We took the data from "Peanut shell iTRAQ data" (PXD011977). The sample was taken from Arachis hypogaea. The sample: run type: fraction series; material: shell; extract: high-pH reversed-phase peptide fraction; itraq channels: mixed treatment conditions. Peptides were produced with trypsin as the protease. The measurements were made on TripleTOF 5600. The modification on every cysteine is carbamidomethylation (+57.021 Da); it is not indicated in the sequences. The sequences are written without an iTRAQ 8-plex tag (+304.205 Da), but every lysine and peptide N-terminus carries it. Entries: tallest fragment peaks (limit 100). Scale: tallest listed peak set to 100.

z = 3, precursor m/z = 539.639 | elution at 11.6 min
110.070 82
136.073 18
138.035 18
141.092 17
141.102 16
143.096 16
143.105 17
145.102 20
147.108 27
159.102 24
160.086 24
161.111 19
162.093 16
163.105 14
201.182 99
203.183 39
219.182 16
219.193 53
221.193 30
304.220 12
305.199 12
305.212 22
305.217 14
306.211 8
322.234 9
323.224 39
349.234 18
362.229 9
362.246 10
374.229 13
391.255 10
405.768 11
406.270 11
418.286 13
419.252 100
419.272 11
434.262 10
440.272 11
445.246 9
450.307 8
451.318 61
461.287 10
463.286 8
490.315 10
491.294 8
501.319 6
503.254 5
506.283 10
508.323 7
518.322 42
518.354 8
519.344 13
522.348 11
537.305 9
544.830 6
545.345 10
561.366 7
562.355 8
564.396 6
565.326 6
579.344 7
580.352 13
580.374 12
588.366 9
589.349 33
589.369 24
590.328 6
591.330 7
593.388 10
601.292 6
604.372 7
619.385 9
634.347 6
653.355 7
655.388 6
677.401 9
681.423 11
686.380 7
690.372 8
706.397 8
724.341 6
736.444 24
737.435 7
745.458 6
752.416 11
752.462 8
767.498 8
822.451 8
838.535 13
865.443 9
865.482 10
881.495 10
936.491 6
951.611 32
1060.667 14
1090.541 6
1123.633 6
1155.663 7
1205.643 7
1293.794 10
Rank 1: NVAFEATEK
P(correct): 99%
Modifications: only the fixed ones | Formula: C58[13C]14H117N17[15N]2O22 | Matched intensity: 22% | Stretches of unproven order: none
Peak identities: 419.252 (b1) | 451.318 (y1) | 518.322 (b2) | 736.444 (b4) | 589.369 (b3) | 305.212 (tag ion) | 580.352 (y2) | 391.255 (a1) | 865.482 (b5) | 881.495 (y5) | 562.355 (y2-H2O) | 591.330 (y8-NH3^2) | 561.366 (a3) | 936.491 (b6)